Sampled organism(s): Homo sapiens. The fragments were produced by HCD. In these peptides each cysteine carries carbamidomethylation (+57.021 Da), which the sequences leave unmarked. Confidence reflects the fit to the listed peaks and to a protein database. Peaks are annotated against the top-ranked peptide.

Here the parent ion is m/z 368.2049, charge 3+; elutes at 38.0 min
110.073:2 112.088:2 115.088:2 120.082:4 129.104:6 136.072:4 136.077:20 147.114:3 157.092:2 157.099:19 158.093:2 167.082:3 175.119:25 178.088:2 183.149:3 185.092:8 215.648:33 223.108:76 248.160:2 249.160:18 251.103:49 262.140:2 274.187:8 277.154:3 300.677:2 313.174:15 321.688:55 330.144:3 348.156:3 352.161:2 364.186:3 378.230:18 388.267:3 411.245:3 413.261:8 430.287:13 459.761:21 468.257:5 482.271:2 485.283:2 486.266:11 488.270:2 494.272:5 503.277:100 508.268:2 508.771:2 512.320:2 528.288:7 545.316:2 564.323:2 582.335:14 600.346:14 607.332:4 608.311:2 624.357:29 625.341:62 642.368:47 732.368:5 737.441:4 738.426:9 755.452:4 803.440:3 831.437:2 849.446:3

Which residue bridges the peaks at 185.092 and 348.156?
They sit 163.064 apart, and that matches tyrosine (Y) (residue mass 163.063).

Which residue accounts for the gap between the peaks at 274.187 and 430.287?
The step is 156.100; arginine (R) has residue mass 156.101 and matches it.

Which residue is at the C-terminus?
R (arginine).

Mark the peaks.
| m/z | ion |
|---|---|
| 175.119 | y1 +R |
| 274.187 | y2 +V |
| 430.287 | y3 +R |
| 215.648 | y3^2 |
| 545.316 | y4 +D |
| 642.368 | y5 +P |
| 321.688 | y5^2 |
| 755.452 | y6 +I |
| 378.230 | y6^2 |
| 459.761 | y7^2 +Y |
| 503.277 | y8^2 +S |
| 185.092 | b2 +PS |
| 348.156 | b3 +Y |
| 158.093 | y1-17 |
| 413.261 | y3-17 |
| 528.288 | y4-17 |
| 624.357 | y5-18 |
| 625.341 | y5-17 |
| 313.174 | y5-17^2 |
| 737.441 | y6-18 |
| 738.426 | y6-17 |
| 494.272 | y8-18^2 |
| 167.082 | b2-18 |
| 330.144 | b3-18 |
| 157.099 | a2 |
| 223.108 | int. SY-28 |
| 249.160 | int. YI-28 |
| 251.103 | int. SY |
| 277.154 | int. YI |
| 364.186 | int. SYI |
| 468.257 | int. PDRV |
| 482.271 | int. IPDR |
| 112.088 | R-17 immonium |
| 136.077 | Y immonium |

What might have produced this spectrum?
PSYIPDRVR
Probability: 0.99

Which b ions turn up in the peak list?
b2 and b3.